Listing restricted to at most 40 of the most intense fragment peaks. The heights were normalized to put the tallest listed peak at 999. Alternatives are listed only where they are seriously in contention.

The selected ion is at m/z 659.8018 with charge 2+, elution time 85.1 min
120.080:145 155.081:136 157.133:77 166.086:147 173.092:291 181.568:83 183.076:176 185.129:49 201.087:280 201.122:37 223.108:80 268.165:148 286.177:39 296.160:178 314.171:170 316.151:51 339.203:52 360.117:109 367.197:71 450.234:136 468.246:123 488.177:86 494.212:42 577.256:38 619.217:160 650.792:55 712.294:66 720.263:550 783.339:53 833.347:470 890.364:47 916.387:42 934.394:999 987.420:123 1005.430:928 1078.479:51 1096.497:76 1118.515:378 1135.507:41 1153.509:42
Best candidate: EALATITMQDGF with a sodium ion in place of a proton (+21.982 Da); the site is not settled
Chance of being right: 90%
Protein's organism: Homo sapiens | Neutral mass: 1317.589 Da
What each peak is: 120.080 is imm. F, 157.133 is AL-CO internal, 166.086 is y1, 173.092 is a2, 183.076 is b2-H2O, 185.129 is AL internal, 201.087 is b2, 223.108 is y2, 286.177 is a3, 296.160 is b3-H2O, 314.171 is b3, 360.117 is y3, 367.197 is b4-H2O, 468.246 is b5-H2O, 488.177 is y4, 619.217 is y5, 650.792 is precursor-H2O++, 720.263 is y6, 833.347 is y7, 916.387 is y8-H2O, 934.394 is y8, 987.420 is y9-H2O, 1005.430 is y9, 1078.479 is b10-H2O, 1096.497 is b10, 1118.515 is y10, 1135.507 is b11-H2O, 1153.509 is b11

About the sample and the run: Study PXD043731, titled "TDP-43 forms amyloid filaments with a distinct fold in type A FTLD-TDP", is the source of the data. Sample species: Homo sapiens. Protease used: chymotrypsin. Note that the data were acquired on Orbitrap Eclipse with HCD fragmentation.